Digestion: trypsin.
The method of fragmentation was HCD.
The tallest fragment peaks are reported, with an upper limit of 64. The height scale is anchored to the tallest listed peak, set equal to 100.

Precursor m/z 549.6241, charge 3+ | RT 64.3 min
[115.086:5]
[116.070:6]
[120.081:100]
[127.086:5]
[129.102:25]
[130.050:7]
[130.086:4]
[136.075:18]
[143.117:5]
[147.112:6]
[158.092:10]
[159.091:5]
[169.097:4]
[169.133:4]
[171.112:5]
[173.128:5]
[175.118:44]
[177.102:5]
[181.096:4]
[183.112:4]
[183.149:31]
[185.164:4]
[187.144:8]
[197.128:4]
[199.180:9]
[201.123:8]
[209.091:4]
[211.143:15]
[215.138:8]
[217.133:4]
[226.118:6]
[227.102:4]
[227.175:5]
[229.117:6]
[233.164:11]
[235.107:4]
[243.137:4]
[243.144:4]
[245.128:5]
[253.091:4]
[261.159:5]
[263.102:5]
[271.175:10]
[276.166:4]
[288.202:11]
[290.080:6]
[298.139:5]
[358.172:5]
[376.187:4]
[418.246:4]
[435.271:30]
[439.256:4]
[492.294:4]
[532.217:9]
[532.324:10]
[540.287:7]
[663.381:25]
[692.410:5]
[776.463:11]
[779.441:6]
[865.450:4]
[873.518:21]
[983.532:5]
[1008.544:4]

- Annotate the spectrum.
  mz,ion
175.12,y1 +R
288.20,y2 +L
435.27,y3 +F
663.38,y5 +LD
776.46,y6 +L
873.52,y7 +P
243.14,b2 +NK
358.17,b3 +D
532.22,b4 +C[+71.0371]
158.09,y1-NH3
271.18,y2-NH3
418.25,y3-NH3
226.12,b2-NH3
183.15,int. PL-CO
199.18,int. LL-CO
201.12,int. LD-CO
209.09,int. EP-H2O
211.14,int. PL
227.10,int. EP
227.18,int. LL
229.12,int. LD
233.16,int. FL-CO
235.11,int. DF-CO
261.16,int. FL
263.10,int. DF
290.08,int. DC[+71.0371]
376.19,int. LDF
439.26,int. PLLD
120.08,Imm-F

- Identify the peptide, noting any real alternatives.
  NKDC[+71.0371]LEPLLDFLR
Confidence: very likely, 90%
Close rivals: none close

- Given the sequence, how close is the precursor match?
  The theoretical value, m/z 549.6239, yields a relative error of +0.4 ppm.

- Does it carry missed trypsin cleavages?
  Number missed: 1, directly after K2.

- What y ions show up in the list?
  y1, y2, y3, y5, y6 and y7.

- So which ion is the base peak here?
  m/z 120.081 is Imm-F: the immonium ion of phenylalanine.